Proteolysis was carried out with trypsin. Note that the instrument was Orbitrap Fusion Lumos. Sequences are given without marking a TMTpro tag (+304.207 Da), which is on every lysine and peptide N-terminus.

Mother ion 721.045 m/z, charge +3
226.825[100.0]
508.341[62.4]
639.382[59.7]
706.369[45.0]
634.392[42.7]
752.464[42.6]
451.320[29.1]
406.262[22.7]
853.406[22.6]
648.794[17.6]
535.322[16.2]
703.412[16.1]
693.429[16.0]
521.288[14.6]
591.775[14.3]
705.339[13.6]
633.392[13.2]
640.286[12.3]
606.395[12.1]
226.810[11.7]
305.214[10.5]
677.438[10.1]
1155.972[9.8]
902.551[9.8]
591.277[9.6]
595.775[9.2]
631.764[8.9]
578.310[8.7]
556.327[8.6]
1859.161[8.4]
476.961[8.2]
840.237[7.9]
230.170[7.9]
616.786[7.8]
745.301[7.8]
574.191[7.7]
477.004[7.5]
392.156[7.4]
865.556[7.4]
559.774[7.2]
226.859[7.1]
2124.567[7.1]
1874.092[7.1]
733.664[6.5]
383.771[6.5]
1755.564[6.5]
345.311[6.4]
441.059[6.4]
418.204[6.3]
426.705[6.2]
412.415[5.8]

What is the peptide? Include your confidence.
TDGQM(+15.99)TNNNLLMGK (99%)

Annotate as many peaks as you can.
508.341  y2
639.382  y3
706.369  b4
752.464  y4
451.320  y1
406.262  b1
853.406  b5
521.288  b2
305.214  intact tag
578.310  b3
865.556  y5

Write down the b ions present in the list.
b1, b2, b3, b4 and b5.

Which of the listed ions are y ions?
y1, y2, y3, y4 and y5.

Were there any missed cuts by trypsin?
Missed cleavages: none.

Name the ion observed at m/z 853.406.
Peak at m/z 853.406, assigned b5: the first 5 residues (TDGQM), charge 1+.